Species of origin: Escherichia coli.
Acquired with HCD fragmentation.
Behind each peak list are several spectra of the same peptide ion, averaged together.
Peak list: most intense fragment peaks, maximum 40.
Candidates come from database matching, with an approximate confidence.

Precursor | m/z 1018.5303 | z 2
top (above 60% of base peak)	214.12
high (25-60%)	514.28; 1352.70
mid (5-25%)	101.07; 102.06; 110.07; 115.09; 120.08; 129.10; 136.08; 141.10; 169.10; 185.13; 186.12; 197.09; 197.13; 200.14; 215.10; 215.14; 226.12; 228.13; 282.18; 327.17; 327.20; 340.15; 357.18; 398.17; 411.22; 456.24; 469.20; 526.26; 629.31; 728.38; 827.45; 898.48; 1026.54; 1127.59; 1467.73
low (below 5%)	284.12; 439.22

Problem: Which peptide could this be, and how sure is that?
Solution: VNIEIDPQTQAVVDTVER(+10) (0.99)

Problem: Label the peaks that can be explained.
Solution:
185.13: y1
514.28: y4
629.31: y5
728.38: y6
827.45: y7
898.48: y8
1026.54: y9
1127.59: y10
1352.70: y12
1467.73: y13
214.12: b2
327.20: b3
456.24: b4
197.09: b2-NH3
439.22: b4-NH3
186.12: a2
200.14: internal NI-CO
215.10: internal VD
226.12: internal PQ
228.13: internal NI
327.17: internal PQT
357.18: internal NIE
526.26: internal PQTQA
101.07: imm(Q)
102.06: imm(E)

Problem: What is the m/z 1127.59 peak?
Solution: The identity of the m/z 1127.59 peak is y10: the last 10 residues (TQAVVDTVER), charge 1+.